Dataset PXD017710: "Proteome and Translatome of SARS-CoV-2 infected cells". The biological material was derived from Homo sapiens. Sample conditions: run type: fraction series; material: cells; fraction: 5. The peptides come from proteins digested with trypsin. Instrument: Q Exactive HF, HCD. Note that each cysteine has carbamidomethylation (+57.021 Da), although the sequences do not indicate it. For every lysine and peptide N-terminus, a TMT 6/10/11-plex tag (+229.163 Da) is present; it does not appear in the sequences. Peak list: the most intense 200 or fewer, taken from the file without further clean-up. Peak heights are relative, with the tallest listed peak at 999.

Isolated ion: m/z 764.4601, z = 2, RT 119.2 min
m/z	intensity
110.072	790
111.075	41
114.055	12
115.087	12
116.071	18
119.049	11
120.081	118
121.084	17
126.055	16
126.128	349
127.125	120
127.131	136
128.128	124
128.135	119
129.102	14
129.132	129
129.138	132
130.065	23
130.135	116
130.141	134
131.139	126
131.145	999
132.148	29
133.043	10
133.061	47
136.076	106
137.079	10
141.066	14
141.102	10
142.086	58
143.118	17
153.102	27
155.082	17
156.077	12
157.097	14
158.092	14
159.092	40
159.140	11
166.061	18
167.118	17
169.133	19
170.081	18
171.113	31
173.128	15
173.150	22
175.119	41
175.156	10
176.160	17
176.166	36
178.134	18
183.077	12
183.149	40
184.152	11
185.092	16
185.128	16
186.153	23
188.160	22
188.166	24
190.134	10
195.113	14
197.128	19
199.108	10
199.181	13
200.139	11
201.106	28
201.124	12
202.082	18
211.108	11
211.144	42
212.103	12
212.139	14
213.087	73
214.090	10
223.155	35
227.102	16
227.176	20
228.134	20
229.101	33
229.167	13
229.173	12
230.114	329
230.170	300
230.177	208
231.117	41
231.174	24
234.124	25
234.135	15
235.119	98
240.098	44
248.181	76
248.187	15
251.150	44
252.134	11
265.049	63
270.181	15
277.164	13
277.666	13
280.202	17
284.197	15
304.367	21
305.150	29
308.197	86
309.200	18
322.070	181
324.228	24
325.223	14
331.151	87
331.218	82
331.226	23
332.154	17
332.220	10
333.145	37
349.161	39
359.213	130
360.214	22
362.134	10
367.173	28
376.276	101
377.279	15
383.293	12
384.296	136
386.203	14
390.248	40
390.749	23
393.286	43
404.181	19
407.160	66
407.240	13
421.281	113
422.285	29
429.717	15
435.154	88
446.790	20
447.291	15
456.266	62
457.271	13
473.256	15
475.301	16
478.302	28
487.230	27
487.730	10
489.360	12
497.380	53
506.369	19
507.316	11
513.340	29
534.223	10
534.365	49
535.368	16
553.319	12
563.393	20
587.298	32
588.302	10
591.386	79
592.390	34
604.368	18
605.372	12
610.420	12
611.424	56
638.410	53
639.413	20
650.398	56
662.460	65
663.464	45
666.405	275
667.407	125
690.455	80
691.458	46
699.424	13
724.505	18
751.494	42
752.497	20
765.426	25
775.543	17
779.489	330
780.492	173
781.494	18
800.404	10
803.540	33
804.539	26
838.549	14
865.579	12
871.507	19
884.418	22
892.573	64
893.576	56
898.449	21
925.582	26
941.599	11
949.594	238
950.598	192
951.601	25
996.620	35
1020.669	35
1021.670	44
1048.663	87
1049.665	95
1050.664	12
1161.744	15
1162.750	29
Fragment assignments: 133.061 = y1 | 230.114 = y2 | 367.173 = y3 | 359.213 = b1 | 456.266 = b2 | 553.319 = b3 | 666.405 = b4 | 779.489 = b5 | 892.573 = b6 | 949.594 = b7 | 1048.663 = b8 | 1161.744 = b9 | 212.103 = y2-H2O | 213.087 = y2-NH3 | 349.161 = y3-H2O | 331.218 = a1 | 638.410 = a4 | 751.494 = a5 | 1020.669 = a8 | 270.181 = int(LGV) | 284.197 = int(LLG) | 308.197 = int(PPL) | 324.228 = int(PLL) | 407.240 = int(GVLH) | 421.281 = int(PPLL) | 534.365 = int(PPLLL) | 591.386 = int(PPLLLG) | 110.072 = imm(H) | 230.170 = whole tag | 126.128 = reporter ion | 127.125 = reporter ion | 127.131 = reporter ion | 128.128 = reporter ion | 128.135 = reporter ion | 129.132 = reporter ion | 129.138 = reporter ion | 130.135 = reporter ion | 130.141 = reporter ion | 131.139 = reporter ion | 131.145 = reporter ion | 111.075 = imm(H) M+1 | 132.148 = reporter ion M+1 | 214.090 = y2-NH3 M+1 | 231.117 = y2 M+1 | 231.174 = whole tag M+1 | 309.200 = int(PPL) M+1 | 332.220 = a1 M+1 | 360.214 = b1 M+1 | 422.285 = int(PPLL) M+1 | 457.271 = b2 M+1 | 535.368 = int(PPLLL) M+1 | 592.390 = int(PPLLLG) M+1 | 639.413 = a4 M+1 | 667.407 = b4 M+1 | 752.497 = a5 M+1 | 780.492 = b5 M+1 | 781.494 = b5 M+2 | 893.576 = b6 M+1 | 950.598 = b7 M+1 | 951.601 = b7 M+2 | 1021.670 = a8 M+1 | 1049.665 = b8 M+1 | 1050.664 = b8 M+2
Matches:
#1 EPPLLLGVLHPN (very high, 99%)
Modified residues: only the fixed ones; Formula: C69[13C]4H119N16[15N]O18; Calculated monoisotopic mass: 1526.9024 Da; Mass error: +2.2 ppm; Share of listed intensity explained: 63%; Bond coverage: 11 of 11; Protein: Adipocyte plasma membrane-associated protein (APMAP, Q9HDC9); Protein positions: 74-85; Protein's organism: Homo sapiens; Peptide ends: one end was not made by the enzyme